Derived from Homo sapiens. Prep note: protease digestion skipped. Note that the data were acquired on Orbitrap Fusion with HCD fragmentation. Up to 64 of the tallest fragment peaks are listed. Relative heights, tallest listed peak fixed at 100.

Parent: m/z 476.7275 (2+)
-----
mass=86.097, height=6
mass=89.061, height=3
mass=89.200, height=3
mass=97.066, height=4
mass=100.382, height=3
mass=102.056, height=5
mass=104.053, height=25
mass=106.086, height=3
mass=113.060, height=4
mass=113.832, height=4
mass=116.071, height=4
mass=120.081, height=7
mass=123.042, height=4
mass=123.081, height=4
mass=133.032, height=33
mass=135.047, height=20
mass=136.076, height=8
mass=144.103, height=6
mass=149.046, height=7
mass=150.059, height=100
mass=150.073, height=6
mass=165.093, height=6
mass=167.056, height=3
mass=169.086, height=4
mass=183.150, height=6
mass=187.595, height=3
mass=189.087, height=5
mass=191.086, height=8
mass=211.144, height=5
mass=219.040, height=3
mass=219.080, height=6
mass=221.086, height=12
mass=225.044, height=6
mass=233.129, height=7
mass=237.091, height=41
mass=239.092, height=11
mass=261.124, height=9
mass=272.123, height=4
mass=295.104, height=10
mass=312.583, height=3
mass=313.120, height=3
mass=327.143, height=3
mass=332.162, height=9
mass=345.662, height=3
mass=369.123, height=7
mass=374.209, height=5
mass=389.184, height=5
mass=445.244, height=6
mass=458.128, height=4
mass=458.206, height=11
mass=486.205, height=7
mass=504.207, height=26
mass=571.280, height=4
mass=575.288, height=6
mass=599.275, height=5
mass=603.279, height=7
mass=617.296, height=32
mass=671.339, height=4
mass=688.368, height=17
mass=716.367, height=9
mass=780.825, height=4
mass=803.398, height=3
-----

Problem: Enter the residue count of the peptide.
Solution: Number of residues: 9.

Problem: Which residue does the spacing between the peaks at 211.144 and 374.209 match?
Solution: For a gap of 163.065, the match is tyrosine (Y), with residue mass 163.063.

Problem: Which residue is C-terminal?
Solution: Residue: methionine (M).

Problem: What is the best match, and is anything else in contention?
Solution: LPYAGDVSM 99%

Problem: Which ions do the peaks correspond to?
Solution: 86.097 = imm. L/I; 104.053 = imm. M; 136.076 = imm. Y; 150.059 = y1; 183.150 = a2; 211.144 = b2; 219.080 = y2-18; 233.129 = internal-PY-28; 237.091 = y2; 261.124 = internal-PY; 272.123 = internal-GDV; 332.162 = internal-PYA; 374.209 = b3; 389.184 = internal-PYAG; 445.244 = b4; 504.207 = internal-PYAGD; 603.279 = internal-PYAGDV; 617.296 = b6; 688.368 = a7; 716.367 = b7; 803.398 = b8

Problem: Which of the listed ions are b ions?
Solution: b2, b3, b4, b6, b7 and b8.